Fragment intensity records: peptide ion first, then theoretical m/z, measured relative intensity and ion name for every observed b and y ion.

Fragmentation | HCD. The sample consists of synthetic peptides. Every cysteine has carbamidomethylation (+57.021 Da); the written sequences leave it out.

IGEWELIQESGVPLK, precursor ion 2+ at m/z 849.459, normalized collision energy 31
	{147.11, 34} (y1)
	{171.11, 24} (b2)
	{260.20, 11} (y2)
	{357.25, 100} (y3)
	{486.23, 18} (b4)
	{513.34, 2} (y5)
	{542.32, 2} (y10²⁺)
	{600.37, 18} (y6)
	{615.28, 32} (b5)
	{728.36, 28} (b6)
	{729.41, 14} (y7)
	{841.45, 25} (b7)
	{969.50, 11} (b8)
	{970.56, 25} (y9)
	{1083.64, 15} (y10)
	{1098.55, 1} (b9)
	{1212.68, 21} (y11)
	{1341.67, 2} (b12)
	{1398.76, 4} (y12)
	{1584.83, 1} (y14)

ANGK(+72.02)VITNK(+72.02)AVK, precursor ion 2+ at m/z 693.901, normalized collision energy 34
	{147.11, 48} (y1)
	{186.09, 19} (b2)
	{243.11, 56} (b3)
	{246.18, 33} (y2)
	{317.22, 12} (y3)
	{443.22, 20} (b4)
	{517.33, 14} (y4)
	{542.29, 7} (b5)
	{631.38, 9} (y5)
	{732.43, 62} (y6)
	{845.51, 100} (y7)
	{944.58, 70} (y8)
	{1070.58, 5} (b9)
	{1201.72, 12} (y10)

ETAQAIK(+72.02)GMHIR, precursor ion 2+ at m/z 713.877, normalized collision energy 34
	{175.12, 20} (y1)
	{231.10, 11} (b2)
	{288.20, 14} (y2)
	{302.13, 7} (b3)
	{407.22, 7} (y6²⁺)
	{407.72, 2} (b7²⁺)
	{425.26, 18} (y3)
	{430.19, 7} (b4)
	{463.77, 6} (y7²⁺)
	{499.28, 3} (y8²⁺)
	{501.23, 12} (b5)
	{556.30, 8} (y4)
	{563.31, 3} (y9²⁺)
	{598.83, 5} (y10²⁺)
	{613.32, 78} (y5)
	{614.31, 19} (b6)
	{813.44, 99} (y6)
	{814.43, 32} (b7)
	{926.52, 73} (y7)
	{997.56, 100} (y8)
	{1002.49, 4} (b9)
	{1125.62, 27} (y9)
	{1139.55, 2} (b10)
	{1196.66, 19} (y10)

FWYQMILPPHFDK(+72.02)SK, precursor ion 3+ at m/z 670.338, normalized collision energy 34
	{147.11, 4} (y1)
	{234.14, 5} (y2)
	{334.15, 42} (b2)
	{417.21, 15} (y6²⁺)
	{434.26, 7} (y3)
	{465.74, 13} (y7²⁺)
	{497.22, 6} (b3)
	{514.26, 54} (y8²⁺)
	{549.29, 6} (y4)
	{570.81, 3} (y9²⁺)
	{625.28, 4} (b4)
	{696.36, 14} (y5)
	{756.32, 3} (b5)
	{833.42, 32} (y6)
	{930.47, 31} (y7)
	{931.47, 18} (y14²⁺)
	{1027.52, 100} (y8)
	{1140.60, 18} (y9)
	{1253.69, 6} (y10)
	{1384.73, 4} (y11)

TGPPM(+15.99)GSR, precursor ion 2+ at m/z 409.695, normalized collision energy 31
	{159.08, 11} (b2)
	{175.12, 2} (y1)
	{233.61, 1} (y4²⁺)
	{256.13, 3} (b3)
	{262.15, 1} (y2)
	{282.13, 14} (y5²⁺)
	{319.17, 3} (y3)
	{330.66, 100} (y6²⁺)
	{353.18, 1} (b4)
	{359.17, 10} (y7²⁺)
	{466.21, 3} (y4)
	{500.22, 1} (b5)
	{563.26, 42} (y5)
	{644.27, 1} (b7)
	{660.31, 15} (y6)
	{717.33, 3} (y7)

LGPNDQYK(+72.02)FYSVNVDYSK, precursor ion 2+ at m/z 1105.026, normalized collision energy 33
	{147.11, 23} (y1)
	{171.11, 5} (b2)
	{234.14, 56} (y2)
	{382.21, 17} (b4)
	{397.21, 66} (y3)
	{497.24, 35} (b5)
	{512.24, 98} (y4)
	{611.29, 44} (y10²⁺)
	{611.30, 44} (y5)
	{625.29, 12} (b6)
	{693.32, 6} (b11²⁺)
	{725.35, 90} (y6)
	{788.36, 13} (b7)
	{824.41, 34} (y7)
	{911.45, 89} (y8)
	{971.45, 6} (y15²⁺)
	{988.46, 12} (b16²⁺)
	{988.47, 12} (b8)
	{1019.97, 6} (y16²⁺)
	{1074.51, 89} (y9)
	{1135.54, 14} (b9)
	{1221.58, 100} (y10)
	{1298.61, 7} (b10)
	{1421.69, 60} (y11)
	{1584.76, 32} (y12)
	{1712.82, 12} (y13)
	{1827.84, 9} (y14)

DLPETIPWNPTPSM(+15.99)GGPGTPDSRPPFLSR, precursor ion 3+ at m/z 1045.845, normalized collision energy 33
	{175.12, 22} (y1)
	{229.12, 12} (b2)
	{262.15, 5} (y2)
	{326.17, 11} (b3)
	{375.24, 3} (y3)
	{455.21, 9} (b4)
	{480.27, 26} (y8²⁺)
	{556.26, 39} (b5)
	{586.31, 13} (y10²⁺)
	{619.36, 3} (y5)
	{669.35, 7} (b6)
	{713.88, 7} (y13²⁺)
	{716.41, 49} (y6)
	{742.39, 6} (y14²⁺)
	{770.90, 8} (y15²⁺)
	{844.41, 3} (y16²⁺)
	{936.46, 17} (y18²⁺)
	{959.54, 100} (y8)
	{986.98, 3} (y19²⁺)
	{1035.51, 49} (y20²⁺)
	{1092.53, 18} (y21²⁺)
	{1171.62, 8} (y10)
	{1185.57, 6} (y22²⁺)
	{1234.09, 74} (y23²⁺)
	{1290.64, 4} (y24²⁺)

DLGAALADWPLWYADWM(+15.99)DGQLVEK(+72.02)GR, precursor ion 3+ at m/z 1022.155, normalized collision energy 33
	{175.12, 100} (y1)
	{229.12, 11} (b2)
	{286.14, 7} (b3)
	{357.18, 15} (b4)
	{428.21, 13} (b5)
	{612.34, 9} (b7)
	{1220.59, 23} (y10)
	{1309.66, 12} (b12)

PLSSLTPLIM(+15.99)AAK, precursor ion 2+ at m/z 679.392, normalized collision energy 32
	{147.11, 29} (y1)
	{211.14, 99} (b2)
	{218.15, 11} (y2)
	{298.18, 80} (b3)
	{380.23, 1} (y7²⁺)
	{385.21, 52} (b4)
	{430.75, 1} (y8²⁺)
	{436.22, 30} (y4)
	{487.29, 5} (y9²⁺)
	{549.31, 18} (y5)
	{599.34, 16} (b6)
	{662.39, 10} (y6)
	{696.39, 27} (b7)
	{759.44, 100} (y7)
	{809.48, 6} (b8)
	{860.49, 48} (y8)
	{922.56, 7} (b9)
	{973.58, 21} (y9)
	{1060.61, 21} (y10)
	{1069.60, 1} (b10)
	{1147.64, 60} (y11)

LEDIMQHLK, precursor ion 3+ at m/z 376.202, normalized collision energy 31
	{147.11, 84} (y1)
	{243.13, 27} (b2)
	{260.20, 37} (y2)
	{328.68, 17} (y5²⁺)
	{385.22, 13} (y6²⁺)
	{397.26, 30} (y3)
	{442.74, 31} (y7²⁺)
	{507.26, 12} (y8²⁺)
	{525.31, 43} (y4)
	{656.35, 100} (y5)
	{730.34, 1} (b6)
	{769.44, 23} (y6)
	{884.47, 20} (y7)